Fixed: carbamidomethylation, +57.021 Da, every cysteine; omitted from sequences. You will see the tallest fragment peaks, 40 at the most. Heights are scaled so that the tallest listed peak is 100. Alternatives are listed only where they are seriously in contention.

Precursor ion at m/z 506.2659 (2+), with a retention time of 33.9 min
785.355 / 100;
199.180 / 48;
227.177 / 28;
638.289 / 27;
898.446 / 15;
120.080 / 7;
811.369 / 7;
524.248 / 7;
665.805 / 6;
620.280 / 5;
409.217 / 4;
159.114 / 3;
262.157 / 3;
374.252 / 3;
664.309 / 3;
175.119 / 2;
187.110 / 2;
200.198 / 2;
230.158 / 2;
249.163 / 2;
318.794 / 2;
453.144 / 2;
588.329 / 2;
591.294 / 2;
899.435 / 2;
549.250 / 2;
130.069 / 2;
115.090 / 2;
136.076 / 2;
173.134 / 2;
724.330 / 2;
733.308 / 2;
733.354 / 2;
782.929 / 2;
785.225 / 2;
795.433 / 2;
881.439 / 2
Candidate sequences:
1) LLFNDFSR (0.99)
PTMs: none; Elemental formula: C47H70N12O13; Mass error: -1.3 ppm; Order not fixed by the main ion series: F6-S7
Marked peaks: 175.119 y1, 409.217 y3, 524.248 y4, 638.289 y5, 785.355 y6, 898.446 y7, 227.177 b2, 620.280 y5-18, 733.354 b6-17, 199.180 a2, 120.080 imm. F

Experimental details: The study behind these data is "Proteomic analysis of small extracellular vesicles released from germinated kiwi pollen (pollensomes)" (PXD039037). Sample from Actinidia chinensis. Experimental condition: material: extracellular vesicles from pollen; treatment: germinated pollen; medium: germination medium (10% sucrose, boric acid, calcium nitrate). Enzymatic digestion was performed using trypsin. The data come from TripleTOF 6600.